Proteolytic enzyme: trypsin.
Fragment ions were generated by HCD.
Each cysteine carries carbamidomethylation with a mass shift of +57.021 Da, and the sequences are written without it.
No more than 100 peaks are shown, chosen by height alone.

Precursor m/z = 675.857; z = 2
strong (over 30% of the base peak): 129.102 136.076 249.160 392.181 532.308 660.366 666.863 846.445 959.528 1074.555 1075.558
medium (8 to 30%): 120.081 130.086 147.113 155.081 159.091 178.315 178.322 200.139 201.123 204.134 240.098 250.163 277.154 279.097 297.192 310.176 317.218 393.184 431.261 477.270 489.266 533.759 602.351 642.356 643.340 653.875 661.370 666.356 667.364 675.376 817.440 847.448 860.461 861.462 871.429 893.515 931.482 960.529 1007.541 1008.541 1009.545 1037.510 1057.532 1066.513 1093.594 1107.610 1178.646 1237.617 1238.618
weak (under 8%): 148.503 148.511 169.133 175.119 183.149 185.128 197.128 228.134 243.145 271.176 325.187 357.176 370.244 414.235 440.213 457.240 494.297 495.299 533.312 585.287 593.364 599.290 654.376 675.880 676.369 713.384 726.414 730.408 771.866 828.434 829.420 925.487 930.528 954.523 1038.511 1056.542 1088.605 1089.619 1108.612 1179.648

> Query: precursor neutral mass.
It is 1349.699 Da, since (m/z − 1.00728) × 2 gives that value.

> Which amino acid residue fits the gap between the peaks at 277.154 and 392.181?
The spacing comes out at 115.027. That corresponds to aspartate (D), residue mass 115.027.

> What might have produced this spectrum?
LYDLWQTNLGK
Estimated confidence: near certain

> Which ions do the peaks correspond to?
y1-H2O 129.102, y1-NH3 130.086, immonium Y 136.076, y1 147.113, immonium W 159.091, internal-NL-CO 200.139, y2 204.134, internal-NL 228.134, a2 249.160, a2 iso1 250.163, b2 277.154, internal-YD 279.097, y3 317.218, b3 392.181, b3 iso1 393.184, y4-NH3 414.235, y4 431.261, internal-QTNL 457.240, y5 532.308, y5 iso1 533.312, y6-H2O 642.356, y6-NH3 643.340, y6 660.366, y6 iso1 661.370, y7-H2O 828.434, y7-NH3 829.420, y7 846.445, y7 iso1 847.448, y8 959.528, y8 iso1 960.529, y9-H2O 1056.542, y9-NH3 1057.532, y9 1074.555, y9 iso1 1075.558, y10 1237.617, y10 iso1 1238.618

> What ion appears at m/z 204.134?
The signal at m/z 204.134 is annotated y2: the last 2 residues (GK), charge 1+.

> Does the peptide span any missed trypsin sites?
No.